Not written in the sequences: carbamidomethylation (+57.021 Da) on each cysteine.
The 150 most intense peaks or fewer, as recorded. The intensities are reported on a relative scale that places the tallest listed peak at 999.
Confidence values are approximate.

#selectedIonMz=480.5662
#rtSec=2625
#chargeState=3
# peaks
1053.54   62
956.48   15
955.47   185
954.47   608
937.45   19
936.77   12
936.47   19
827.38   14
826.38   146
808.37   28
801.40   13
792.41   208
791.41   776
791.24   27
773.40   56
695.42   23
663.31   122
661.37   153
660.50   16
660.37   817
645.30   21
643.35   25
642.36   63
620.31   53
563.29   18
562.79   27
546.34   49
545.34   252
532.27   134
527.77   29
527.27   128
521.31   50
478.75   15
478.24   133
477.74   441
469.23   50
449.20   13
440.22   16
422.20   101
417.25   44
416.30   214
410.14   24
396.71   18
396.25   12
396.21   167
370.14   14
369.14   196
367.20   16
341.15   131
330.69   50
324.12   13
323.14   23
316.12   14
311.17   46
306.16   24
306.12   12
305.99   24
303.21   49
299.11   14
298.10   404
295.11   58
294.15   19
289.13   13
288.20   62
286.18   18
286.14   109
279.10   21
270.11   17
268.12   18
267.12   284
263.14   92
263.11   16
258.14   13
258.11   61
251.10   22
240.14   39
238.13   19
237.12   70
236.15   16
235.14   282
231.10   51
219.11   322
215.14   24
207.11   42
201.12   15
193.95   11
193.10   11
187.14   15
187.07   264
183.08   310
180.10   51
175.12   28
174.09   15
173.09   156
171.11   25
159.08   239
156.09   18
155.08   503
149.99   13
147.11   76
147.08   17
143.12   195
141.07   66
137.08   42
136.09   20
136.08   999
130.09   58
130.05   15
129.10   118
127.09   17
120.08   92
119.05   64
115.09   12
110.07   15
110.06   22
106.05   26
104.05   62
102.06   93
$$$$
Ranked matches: {"EADAVYMDELRK": "99%"}
PTMs: none | Elemental formula: C61H98N16O22S | Calculated mass: 1438.6762 Da | Precursor mass error: +0.4 ppm | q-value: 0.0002 | Protein: GMP synthase [glutamine-hydrolyzing] (guaA, Q18CT8) | Measured neutral mass: 1438.677 Da | Order taken from the database: E1-A2
Explained peaks: 147.11 y1, 303.21 y2, 416.30 y3, 545.34 y4, 660.37 y5, 330.69 y5^2+, 791.41 y6, 396.21 y6^2+, 954.47 y7, 477.74 y7^2+, 1053.54 y8, 527.27 y8^2+, 562.79 y9^2+, 620.31 y10^2+, 316.12 b3, 129.10 y1-H2O, 130.09 y1-NH3, 286.18 y2-NH3, 642.36 y5-H2O, 643.35 y5-NH3, 773.40 y6-H2O, 936.47 y7-H2O, 937.45 y7-NH3, 469.23 y7-NH3^2+, 183.08 b2-H2O, 298.10 b3-H2O, 369.14 b4-H2O, 102.06 a1, 173.09 a2, 143.12 AV-CO internal, 159.08 AD-CO internal, 171.11 AV internal, 187.07 AD internal, 235.14 VY-CO internal, 258.11 ADA internal, 263.14 VY internal, 267.12 YM-CO internal, 286.14 DAV internal, 295.11 YM internal, 410.14 YMD internal, 449.20 DAVY internal, 104.05 immonium M, 136.08 immonium Y, 137.08 immonium Y isotope, 236.15 VY-CO internal isotope, 268.12 YM-CO internal isotope, 299.11 b3-H2O isotope, 370.14 b4-H2O isotope, 396.71 y6^2+ isotope, 478.24 y7^2+ isotope, 527.77 y8^2+ isotope, 546.34 y4 isotope, 563.29 y9^2+ isotope, 661.37 y5 isotope, 792.41 y6 isotope, 955.47 y7 isotope, 956.48 y7 2nd isotope

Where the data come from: The biological source of the sample is Clostridioides difficile 630. Enzyme: trypsin. The instrument was Q Exactive HF, and the fragmentation method was HCD.